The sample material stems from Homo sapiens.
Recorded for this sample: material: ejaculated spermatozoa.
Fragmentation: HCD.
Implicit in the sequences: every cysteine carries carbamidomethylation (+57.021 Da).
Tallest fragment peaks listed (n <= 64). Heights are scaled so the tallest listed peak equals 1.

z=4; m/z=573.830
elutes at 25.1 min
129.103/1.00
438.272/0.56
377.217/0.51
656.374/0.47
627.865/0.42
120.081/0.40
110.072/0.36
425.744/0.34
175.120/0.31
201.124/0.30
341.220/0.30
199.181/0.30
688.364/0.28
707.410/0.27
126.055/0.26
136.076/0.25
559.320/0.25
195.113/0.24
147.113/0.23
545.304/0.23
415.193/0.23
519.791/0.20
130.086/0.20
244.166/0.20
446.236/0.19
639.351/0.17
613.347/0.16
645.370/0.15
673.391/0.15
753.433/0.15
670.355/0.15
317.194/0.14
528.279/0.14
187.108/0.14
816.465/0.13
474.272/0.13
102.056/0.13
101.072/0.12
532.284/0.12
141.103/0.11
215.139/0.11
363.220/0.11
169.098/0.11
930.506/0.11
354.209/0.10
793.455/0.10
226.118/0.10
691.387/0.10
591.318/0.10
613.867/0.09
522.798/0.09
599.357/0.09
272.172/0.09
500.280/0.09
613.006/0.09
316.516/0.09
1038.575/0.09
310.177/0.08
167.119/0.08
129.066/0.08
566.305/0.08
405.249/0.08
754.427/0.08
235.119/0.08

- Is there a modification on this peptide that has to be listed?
  No.

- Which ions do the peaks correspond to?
  147.113 y1 +K
244.166 y2 +P
341.220 y3 +P
438.272 y4 +P
707.410 y7 +PAT
354.209 y7 2+
1038.575 y10 +PPH
519.791 y10 2+
673.391 y13 2+ +PPL
415.193 b3 +REE
528.279 b4 +I
656.374 b5 +K
753.433 b6 +P
377.217 b6 2+
425.744 b7 2+ +P
474.272 b8 2+ +P
316.516 b8 3+
522.798 b9 2+ +P
627.865 b11 2+ +PL
793.455 b14 2+ +PPH
129.103 y1-H2O
130.086 y1-NH3
639.351 b5-NH3
930.506 b8-NH3
141.103 PA-CO internal
167.119 PP-CO internal
169.098 PA internal
195.113 PP internal
235.119 PH internal
405.249 PPPL internal
599.357 PPPPPL internal
102.056 immonium E
110.072 immonium H

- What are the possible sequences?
  REEIKPPPPPLPPHPATPPPK
Match confidence: 0.99

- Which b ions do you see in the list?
  b3, b4, b5, b6, b7, b8, b9, b11 and b14.

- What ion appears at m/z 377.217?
  The peak at m/z 377.217 is the ion b6 2+, which here means the first 6 residues (REEIKP), charge 2+.

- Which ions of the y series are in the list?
  y1, y2, y3, y4, y7, y10 and y13.